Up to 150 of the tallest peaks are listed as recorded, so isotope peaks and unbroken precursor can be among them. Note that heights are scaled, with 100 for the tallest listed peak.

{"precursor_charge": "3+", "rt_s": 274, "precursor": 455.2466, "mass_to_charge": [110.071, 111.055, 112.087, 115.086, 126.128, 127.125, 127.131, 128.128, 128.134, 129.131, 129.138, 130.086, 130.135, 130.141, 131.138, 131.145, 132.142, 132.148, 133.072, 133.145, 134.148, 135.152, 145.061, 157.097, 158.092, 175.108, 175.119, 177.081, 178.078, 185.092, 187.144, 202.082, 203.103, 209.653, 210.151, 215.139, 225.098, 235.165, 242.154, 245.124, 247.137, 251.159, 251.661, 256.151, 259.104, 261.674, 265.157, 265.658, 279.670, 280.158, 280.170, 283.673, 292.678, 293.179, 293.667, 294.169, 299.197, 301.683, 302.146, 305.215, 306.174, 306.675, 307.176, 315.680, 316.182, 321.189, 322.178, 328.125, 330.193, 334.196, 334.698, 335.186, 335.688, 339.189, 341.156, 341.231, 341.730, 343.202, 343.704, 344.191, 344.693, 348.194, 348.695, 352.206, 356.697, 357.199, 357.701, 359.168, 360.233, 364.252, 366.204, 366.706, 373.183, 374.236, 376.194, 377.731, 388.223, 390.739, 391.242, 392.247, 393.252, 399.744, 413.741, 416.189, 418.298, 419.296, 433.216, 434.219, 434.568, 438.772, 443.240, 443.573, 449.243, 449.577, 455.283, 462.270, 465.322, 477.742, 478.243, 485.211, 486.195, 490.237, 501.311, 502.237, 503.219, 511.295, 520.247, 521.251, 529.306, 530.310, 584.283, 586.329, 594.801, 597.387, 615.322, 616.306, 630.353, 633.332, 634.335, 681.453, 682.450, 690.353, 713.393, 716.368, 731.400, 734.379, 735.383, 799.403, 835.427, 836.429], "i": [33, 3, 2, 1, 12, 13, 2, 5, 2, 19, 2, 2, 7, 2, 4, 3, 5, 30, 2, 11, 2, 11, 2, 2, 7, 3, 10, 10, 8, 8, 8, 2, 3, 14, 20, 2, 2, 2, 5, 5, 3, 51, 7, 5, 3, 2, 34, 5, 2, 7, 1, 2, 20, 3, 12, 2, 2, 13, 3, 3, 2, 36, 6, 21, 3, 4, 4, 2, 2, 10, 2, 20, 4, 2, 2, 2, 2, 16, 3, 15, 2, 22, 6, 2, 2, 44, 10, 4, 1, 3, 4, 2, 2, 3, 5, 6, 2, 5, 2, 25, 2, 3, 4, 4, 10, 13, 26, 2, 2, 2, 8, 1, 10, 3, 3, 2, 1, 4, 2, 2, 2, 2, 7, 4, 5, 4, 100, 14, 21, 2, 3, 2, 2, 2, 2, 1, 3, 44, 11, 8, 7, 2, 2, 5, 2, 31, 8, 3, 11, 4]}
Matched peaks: y1 +R = 175.119; y4 +GGS = 376.194; y5 +G = 433.216; y6 +S = 520.247; y7 +I = 633.332; y8 +T = 734.379; y9 +T = 835.427; b1 +[TMTpro]-S = 392.247; b2 +H = 529.306; b2^2 = 265.157; b3 +T = 630.353; b3^2 = 315.680; b4 +T = 731.400; b4^2 = 366.204; y1-17 = 158.092; y2-17 = 245.124; y3-17 = 302.146; y4-17 = 359.168; y5-17 = 416.189; y6-18 = 502.237; y6-17 = 503.219; y7-18 = 615.322; y7-17 = 616.306; y8-18 = 716.368; y10-18^2 = 477.742; b2-18 = 511.295; b2-18^2 = 256.151; b3-18^2 = 306.675; b4-18 = 713.393; b4-18^2 = 357.199; b5-18^2 = 413.741; a1 = 364.252; a2 = 501.311; precursor-18^3 = 449.243; int SG = 145.061; int TT-28 = 175.108; int TT-18 = 185.092; int TI-28 = 187.144; int SGG = 202.082; int TT = 203.103; int TI = 215.139; int SGGG = 259.104; immonium H = 110.071; immonium R-17 = 112.087; tag ion = 305.215; reporter ion = 126.128; reporter ion = 127.125; reporter ion = 127.131; reporter ion = 128.128; reporter ion = 128.134; reporter ion = 129.131; reporter ion = 129.138; reporter ion = 130.135; reporter ion = 130.141; reporter ion = 131.138; reporter ion = 131.145; reporter ion = 132.142; reporter ion = 132.148; reporter ion = 133.145; reporter ion = 134.148; reporter ion = 135.152; b2^2+i = 265.658; b3-18^2+i = 307.176; b3^2+i = 316.182; b4-18^2+i = 357.701; b4^2+i = 366.706; b1+i = 393.252; y5+i = 434.219; precursor-18^3+i = 449.577; y10-18^2+i = 478.243; y6+i = 521.251; b2+i = 530.310; y7+i = 634.335; y8+i = 735.383; y9+i = 836.429
Peptide call: [TMTpro]-SHTTISGGGSR
Estimated confidence: almost certain
Not ruled out: none close
PTMs: a TMTpro tag on the N-terminus; Elemental formula: C49[13C]7H95N17[15N]2O20; Monoisotopic mass: 1362.7176 Da; Intensity explained: 64%; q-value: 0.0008; Source protein: Keratin, type II cytoskeletal 1 (KRT1, P04264); Protein's organism: Homo sapiens; Precursor neutral mass: 1362.718 Da; Termini: one end was not made by the enzyme; Stretches of unproven order: G8-S10

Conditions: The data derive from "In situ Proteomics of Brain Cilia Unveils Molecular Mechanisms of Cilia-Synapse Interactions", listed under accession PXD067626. The biological material was derived from Mus musculus. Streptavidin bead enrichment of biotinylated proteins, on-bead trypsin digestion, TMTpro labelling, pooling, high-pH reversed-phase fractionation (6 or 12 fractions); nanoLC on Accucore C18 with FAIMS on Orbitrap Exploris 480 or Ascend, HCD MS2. Conditions of this sample: extract: streptavidin-enriched biotinylated proteins; fraction: fraction 5. Peptides were produced with trypsin as the protease. The experiment used HCD for fragmentation.